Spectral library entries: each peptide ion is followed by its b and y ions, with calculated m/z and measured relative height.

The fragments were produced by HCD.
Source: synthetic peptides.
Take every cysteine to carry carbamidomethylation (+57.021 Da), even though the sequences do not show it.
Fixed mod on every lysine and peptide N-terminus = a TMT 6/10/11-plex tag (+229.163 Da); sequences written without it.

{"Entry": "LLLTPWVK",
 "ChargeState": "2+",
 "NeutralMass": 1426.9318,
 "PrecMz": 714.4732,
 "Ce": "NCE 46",
 "mz_array": [343.2543, 376.2757, 456.3383, 475.3441, 569.4224, 661.4235, 670.4701, 758.4763, 859.5239, 953.6022, 972.6080],
 "intensity_array": [100, 46, 85, 31, 38, 12, 16, 31, 4, 1, 1],
 "annotation": ["b1", "y1", "b2", "y2", "b3", "y3", "b4", "y4", "y5", "b6", "y6"]}

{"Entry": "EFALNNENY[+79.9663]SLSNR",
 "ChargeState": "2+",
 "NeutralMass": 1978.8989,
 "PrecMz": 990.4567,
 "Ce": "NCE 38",
 "mz_array": [175.1190, 289.1619, 359.2128, 376.1939, 489.2780, 506.2812, 576.3100, 577.3184, 690.4024, 804.4453, 819.3397, 918.4882, 1047.5309, 1161.5737, 1176.4681, 1290.5110, 1403.5951, 1404.6034, 1474.6322, 1604.7195, 1621.7007],
 "intensity_array": [47, 10, 100, 19, 7, 65, 16, 85, 38, 22, 7, 11, 12, 7, 9, 7, 5, 5, 6, 5, 6],
 "annotation": ["y1", "y2", "b1", "y3", "y4", "b2", "y5", "b3", "b4", "b5", "y6", "b6", "b7", "b8", "y9", "y10", "y11", "b9", "y12", "b11", "y13"]}

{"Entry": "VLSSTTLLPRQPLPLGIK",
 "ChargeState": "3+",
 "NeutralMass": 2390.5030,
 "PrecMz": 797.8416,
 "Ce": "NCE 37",
 "mz_array": [329.2386, 330.2363, 376.2757, 378.7627, 442.3227, 489.3598, 529.3547, 546.3813, 547.8604, 616.3867, 649.4057, 659.4653, 674.4373, 713.4350, 717.4344, 730.9794, 756.5181, 761.9614, 787.5214, 818.4821, 838.0452, 867.0298, 869.6022, 888.5691, 923.5718, 931.5662, 932.0851, 952.0825, 966.6549, 975.6011, 1008.6246, 1032.1431, 1044.6503, 1094.7135, 1347.8674, 1635.9995],
 "intensity_array": [100, 8, 69, 14, 47, 11, 22, 47, 2, 12, 42, 9, 39, 19, 15, 13, 100, 5, 11, 55, 9, 2, 7, 10, 8, 35, 16, 16, 33, 37, 9, 59, 42, 6, 8, 2],
 "annotation": ["b1", "y4^2+", "y1", "y5^2+", "b2", "y2", "b3", "y3", "y8^2+", "b4", "b10^2+", "y4", "y10^2+", "b11^2+", "b5", "y11^2+", "y5", "b12^2+", "y12^2+", "b6", "y13^2+", "b14^2+", "y6", "y14^2+", "b15^2+", "b7", "y15^2+", "b16^2+", "y7", "y16^2+", "b17^2+", "y17^2+", "b8", "y8", "y10", "b13"]}

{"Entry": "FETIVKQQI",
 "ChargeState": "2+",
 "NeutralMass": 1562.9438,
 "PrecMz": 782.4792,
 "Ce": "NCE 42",
 "mz_array": [132.1019, 260.1605, 377.2386, 506.2812, 588.8733, 607.3289, 652.9026, 716.9318, 720.4130, 745.4769, 819.4814, 844.5453, 957.6295, 1058.6771, 1187.7197],
 "intensity_array": [2, 2, 46, 72, 25, 100, 17, 7, 76, 36, 48, 24, 7, 8, 6],
 "annotation": ["y1", "y2", "b1", "b2", "b6^2+", "b3", "b7^2+", "b8^2+", "b4", "y4", "b5", "y5", "y6", "y7", "y8"]}